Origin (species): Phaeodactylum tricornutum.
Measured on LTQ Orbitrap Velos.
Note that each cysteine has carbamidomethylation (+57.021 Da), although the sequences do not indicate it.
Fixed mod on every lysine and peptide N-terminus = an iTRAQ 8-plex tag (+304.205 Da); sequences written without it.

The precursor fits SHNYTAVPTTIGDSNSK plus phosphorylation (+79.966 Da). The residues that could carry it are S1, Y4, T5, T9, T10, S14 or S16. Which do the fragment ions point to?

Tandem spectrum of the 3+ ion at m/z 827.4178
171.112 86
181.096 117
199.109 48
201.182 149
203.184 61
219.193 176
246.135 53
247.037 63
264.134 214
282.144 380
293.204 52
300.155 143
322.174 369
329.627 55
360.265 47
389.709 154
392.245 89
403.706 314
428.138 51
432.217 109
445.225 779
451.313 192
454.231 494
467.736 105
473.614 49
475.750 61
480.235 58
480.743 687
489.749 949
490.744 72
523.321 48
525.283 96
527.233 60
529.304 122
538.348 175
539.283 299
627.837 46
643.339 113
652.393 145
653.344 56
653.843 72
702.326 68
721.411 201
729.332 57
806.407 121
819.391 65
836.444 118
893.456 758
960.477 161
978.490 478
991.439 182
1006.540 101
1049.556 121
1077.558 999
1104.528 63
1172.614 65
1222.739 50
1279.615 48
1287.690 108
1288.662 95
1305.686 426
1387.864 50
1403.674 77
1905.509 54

The modification must be on S14, not on S16, to fit y2 at 538.348 and y3 at 652.393. S14, not T10, is consistent with y4 at 819.391, y6 at 991.439 and y7 at 1104.528. Judged by y4 at 819.391, y6 at 991.439 and y7 at 1104.528, the fit is to S14 and not to T9. The site is S14, that is, SHNYTAVPTTIGDS[+79.9663]NSK.

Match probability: 90%
Matched peaks:
- b7, 1077.558
- b6^2, 489.749
- b5-H2O^2, 445.225
- y6-H3PO4, 893.456
- b6-H2O^2, 480.743
- b5^2, 454.231
- b6, 978.490
- y10-H3PO4, 1305.686
- internal PTT-H2O, 282.144
- b3^2, 322.174
- b4^2, 403.706
- b7^2, 539.283
- y4-H3PO4, 721.411
- y1, 451.313
- y6, 991.439
- y2, 538.348
- b6-H2O, 960.477
- y3, 652.393
- internal PTT, 300.155
- b2, 529.304
- b4, 806.407
- a7, 1049.556
- y5-H3PO4, 836.444
- internal PT-H2O, 181.096
- b3, 643.339
- y7-H3PO4, 1006.540
- b1, 392.245
- internal AV, 171.112
- y10, 1403.674
- y10-H3PO4^2 isotope, 653.843
- y10^2, 702.326
- y4, 819.391
- y7, 1104.528
- y10-H3PO4^2, 653.344
- internal PT, 199.109